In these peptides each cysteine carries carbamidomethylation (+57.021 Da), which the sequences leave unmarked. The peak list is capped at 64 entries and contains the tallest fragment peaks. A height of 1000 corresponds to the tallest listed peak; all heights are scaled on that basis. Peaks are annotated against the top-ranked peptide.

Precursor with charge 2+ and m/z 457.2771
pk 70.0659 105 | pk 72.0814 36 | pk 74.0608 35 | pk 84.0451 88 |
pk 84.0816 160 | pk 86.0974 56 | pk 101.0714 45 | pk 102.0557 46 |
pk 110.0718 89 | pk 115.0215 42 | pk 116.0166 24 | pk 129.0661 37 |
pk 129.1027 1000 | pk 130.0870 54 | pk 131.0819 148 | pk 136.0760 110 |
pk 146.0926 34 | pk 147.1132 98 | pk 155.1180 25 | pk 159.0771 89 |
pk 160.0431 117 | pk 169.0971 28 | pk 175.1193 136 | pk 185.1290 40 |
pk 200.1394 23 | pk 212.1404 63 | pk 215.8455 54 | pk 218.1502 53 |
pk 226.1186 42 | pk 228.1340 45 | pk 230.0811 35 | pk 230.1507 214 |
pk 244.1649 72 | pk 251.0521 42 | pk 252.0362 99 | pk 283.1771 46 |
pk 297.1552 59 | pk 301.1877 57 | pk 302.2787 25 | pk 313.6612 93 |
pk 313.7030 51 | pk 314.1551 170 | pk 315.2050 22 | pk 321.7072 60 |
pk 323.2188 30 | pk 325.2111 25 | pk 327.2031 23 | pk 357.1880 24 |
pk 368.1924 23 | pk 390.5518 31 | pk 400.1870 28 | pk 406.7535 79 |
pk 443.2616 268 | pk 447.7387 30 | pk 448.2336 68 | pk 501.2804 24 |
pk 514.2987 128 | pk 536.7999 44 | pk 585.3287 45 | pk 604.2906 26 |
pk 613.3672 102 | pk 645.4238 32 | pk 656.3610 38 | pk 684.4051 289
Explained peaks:
147.11  y1 +K
218.15  y2 +A
443.26  y4 +PQ
514.30  y5 +A
613.37  y6 +V
684.41  y7 +A
406.75  y8 2+ +K
230.15  b2 +TK
301.19  b3 +A
129.10  y1-H2O
130.09  y1-NH3
200.14  y2-H2O
212.14  b2-H2O
283.18  b3-H2O
74.06  a1
297.16  int(APQ)
368.19  int(APQA)
70.07  immonium P
72.08  immonium V
84.05  immonium Q-NH3
84.08  immonium K-NH3
101.07  immonium Q
Best candidate: TKAVAPQAK 99%
Modifications: none | Elemental formula: C40H72N12O12 | Calculated monoisotopic mass: 912.5393 Da | Share of listed intensity explained: 57% | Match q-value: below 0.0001 | Protein's organism: Ectocarpus siliculosus | Observed mass: 912.540 Da | Order not shown by the fragments: P6-Q7

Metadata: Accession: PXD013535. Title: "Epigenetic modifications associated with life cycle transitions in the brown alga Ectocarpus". The specimen is from Ectocarpus siliculosus. Experimental condition: strain: Ec32; material: histones from isolated nuclei; extract: acid-extracted histones, SDS-PAGE gel band, protease digest. Digestion: trypsin. Run on Q Exactive HF-X, fragmented with HCD.